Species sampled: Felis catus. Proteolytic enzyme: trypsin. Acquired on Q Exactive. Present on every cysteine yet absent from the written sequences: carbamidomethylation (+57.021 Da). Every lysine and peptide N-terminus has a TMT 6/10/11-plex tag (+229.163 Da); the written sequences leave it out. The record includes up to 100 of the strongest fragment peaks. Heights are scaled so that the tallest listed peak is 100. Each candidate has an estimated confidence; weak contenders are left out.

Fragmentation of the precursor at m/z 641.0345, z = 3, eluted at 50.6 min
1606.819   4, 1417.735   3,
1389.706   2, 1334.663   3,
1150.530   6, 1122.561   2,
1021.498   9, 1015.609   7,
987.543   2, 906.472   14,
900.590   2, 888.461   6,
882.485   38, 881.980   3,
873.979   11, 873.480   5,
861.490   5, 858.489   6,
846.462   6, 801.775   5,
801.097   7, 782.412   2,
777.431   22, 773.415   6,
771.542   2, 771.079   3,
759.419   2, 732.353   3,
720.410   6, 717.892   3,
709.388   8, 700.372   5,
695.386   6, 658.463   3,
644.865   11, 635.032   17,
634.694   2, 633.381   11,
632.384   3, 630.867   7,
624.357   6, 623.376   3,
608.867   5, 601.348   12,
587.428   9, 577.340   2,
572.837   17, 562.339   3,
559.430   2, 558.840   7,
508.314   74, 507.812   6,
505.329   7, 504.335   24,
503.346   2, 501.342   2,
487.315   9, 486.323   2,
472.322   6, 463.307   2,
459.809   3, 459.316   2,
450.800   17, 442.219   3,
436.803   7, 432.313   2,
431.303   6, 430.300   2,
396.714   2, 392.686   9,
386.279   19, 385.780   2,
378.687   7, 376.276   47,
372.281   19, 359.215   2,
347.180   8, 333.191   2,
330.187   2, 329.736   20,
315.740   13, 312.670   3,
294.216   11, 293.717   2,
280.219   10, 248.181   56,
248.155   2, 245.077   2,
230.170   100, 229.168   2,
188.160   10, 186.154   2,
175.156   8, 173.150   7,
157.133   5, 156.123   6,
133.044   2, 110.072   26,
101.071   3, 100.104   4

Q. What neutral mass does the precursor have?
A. M = (m/z − 1.00728) × 3 = 1920.082 Da.

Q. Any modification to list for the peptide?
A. Negative.

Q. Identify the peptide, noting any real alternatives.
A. KAIEDEGSEQK - almost certain

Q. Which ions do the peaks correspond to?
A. [(101.071, "immonium Q"), (230.170, "cleaved tag"), (245.077, "ED internal"), (294.216, "b1++"), (329.736, "b2++"), (376.276, "y1+"), (386.279, "b3++"), (450.800, "b4++"), (486.323, "y2-H2O+"), (487.315, "y2-NH3+"), (504.335, "y2+"), (508.314, "b5++"), (559.430, "a1+"), (572.837, "b6++"), (587.428, "b1+"), (601.348, "b7++"), (633.381, "y3+"), (635.032, "precursor-H2O+++"), (644.865, "b8++"), (658.463, "b2+"), (700.372, "b9-H2O++"), (709.388, "b9++"), (720.410, "y4+"), (759.419, "y5-H2O+"), (771.542, "b3+"), (773.415, "b10++"), (777.431, "y5+"), (888.461, "y6-H2O+"), (900.590, "b4+"), (906.472, "y6+"), (1015.609, "b5+"), (1021.498, "y7+"), (1150.530, "y8+"), (1334.663, "y10+"), (1417.735, "b9+")]

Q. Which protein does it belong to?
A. Serpin family C member 1 (SERPINC1, A0ABI7WBG2), residues 106 to 116.

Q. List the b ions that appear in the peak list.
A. b1, b2, b3, b4, b5, b6, b7, b8, b9 and b10.

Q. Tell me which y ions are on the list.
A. y1, y2, y3, y4, y5, y6, y7, y8 and y10.

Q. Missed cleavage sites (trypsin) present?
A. No cut occurred after K1, so the count is 1.